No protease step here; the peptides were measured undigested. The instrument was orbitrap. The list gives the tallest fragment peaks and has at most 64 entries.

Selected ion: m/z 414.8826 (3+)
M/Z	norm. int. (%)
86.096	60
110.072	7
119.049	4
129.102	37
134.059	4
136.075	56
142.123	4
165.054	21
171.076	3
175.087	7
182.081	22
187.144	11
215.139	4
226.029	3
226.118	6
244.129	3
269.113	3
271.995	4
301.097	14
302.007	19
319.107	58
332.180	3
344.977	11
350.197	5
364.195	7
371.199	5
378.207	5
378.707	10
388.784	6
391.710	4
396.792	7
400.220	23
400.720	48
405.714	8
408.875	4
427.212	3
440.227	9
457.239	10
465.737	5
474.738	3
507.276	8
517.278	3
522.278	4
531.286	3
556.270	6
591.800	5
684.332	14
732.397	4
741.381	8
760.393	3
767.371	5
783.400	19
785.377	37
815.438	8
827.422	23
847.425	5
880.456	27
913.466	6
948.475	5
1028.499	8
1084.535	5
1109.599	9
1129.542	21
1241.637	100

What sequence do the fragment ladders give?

The precursor has m/z 414.8826 and charge 3+, which gives a neutral mass of 1241.626 Da.

Beginning at water plus a proton (19.018), read the y ions from the C-terminus:
y1 182.081: +163.063 = Y
y2 269.113: +87.032 = S
y? 684.332: +415.219 = a gap, not read here
y? 785.377: +101.045 = T
y? 913.466: +128.089 = K
y? 1028.499: +115.033 = D
y? 1129.542: +101.043 = T
End of the y ladder to MH+: 113.09 = L/I

That gives LTDKT<gap 415.219>SY; these steps do not settle the rest. Each L may be isoleucine.

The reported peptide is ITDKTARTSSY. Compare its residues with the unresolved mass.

The gap of 415.219 is ARTS, calculated 415.218.
Peptide mass: 1241.625 Da (calculated).

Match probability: 99%
Explained peaks:
182.08: y1
269.11: y2
684.33: y6
785.38: y7
913.47: y8
457.24: y8^2
1028.50: y9
1129.54: y10
215.14: b2
531.29: b10^2
767.37: y7-H2O
556.27: y10-H2O^2
522.28: b10-H2O^2
187.14: a2
408.88: precursor-H2O^3
86.10: imm L/I
136.08: imm Y